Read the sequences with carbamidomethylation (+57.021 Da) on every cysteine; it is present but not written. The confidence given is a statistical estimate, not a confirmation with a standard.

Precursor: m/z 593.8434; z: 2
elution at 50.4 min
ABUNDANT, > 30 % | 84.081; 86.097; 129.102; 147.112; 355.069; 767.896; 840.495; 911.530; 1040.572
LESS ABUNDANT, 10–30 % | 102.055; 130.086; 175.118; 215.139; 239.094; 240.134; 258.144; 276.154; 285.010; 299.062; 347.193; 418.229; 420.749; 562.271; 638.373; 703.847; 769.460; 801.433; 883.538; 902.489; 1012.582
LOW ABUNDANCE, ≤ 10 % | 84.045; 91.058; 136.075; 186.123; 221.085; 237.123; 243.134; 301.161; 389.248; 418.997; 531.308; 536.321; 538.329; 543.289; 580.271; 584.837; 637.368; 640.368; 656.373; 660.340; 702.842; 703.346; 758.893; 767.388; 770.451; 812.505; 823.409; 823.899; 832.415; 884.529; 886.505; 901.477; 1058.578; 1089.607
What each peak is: 147.112 is y1 +K, 276.154 is y2 +E, 347.193 is y3 +A, 418.229 is y4 +A, 531.308 is y5 +L, 301.161 is b3 +SGR, 543.289 is b5 +LE, 656.373 is b6 +I, 769.460 is b7 +L, 840.495 is b8 +A, 420.749 is b8^2, 911.530 is b9 +A, 1040.572 is b10 +E, 129.102 is y1-18, 130.086 is y1-17, 258.144 is y2-18, 883.538 is a9, 1012.582 is a10, 584.837 is precursor-18^2, 84.045 is imm(E-18), 84.081 is imm(K-17), 86.097 is imm(L/I), 102.055 is imm(E)
Candidates, best first: {"SGRLEILAAEK": 0.99}
Mods: none | Molecular formula: C51H91N15O17 | Calculated mass: 1185.6717 Da | Mass error: +0.4 ppm | Share of listed intensity explained: 56% | From protein: superoxide dismutase (BATR1942_08335, A0ABM5LXD3) | Protein positions: 210-220 | Measured neutral mass: 1185.672 Da

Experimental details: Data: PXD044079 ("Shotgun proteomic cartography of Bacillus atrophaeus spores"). The biological material was derived from Bacillus atrophaeus ATCC 9372. Spore proteins briefly migrated on SDS-PAGE, excised as a single band, trypsin digested, and analysed by LC-MS/MS on a Q Exactive HF. The sample: strain: ATCC 9372; material: spores; extract: SDS-PAGE single band, trypsin digest. The digestion used trypsin. The experiment used Q Exactive HF as its mass spectrometer.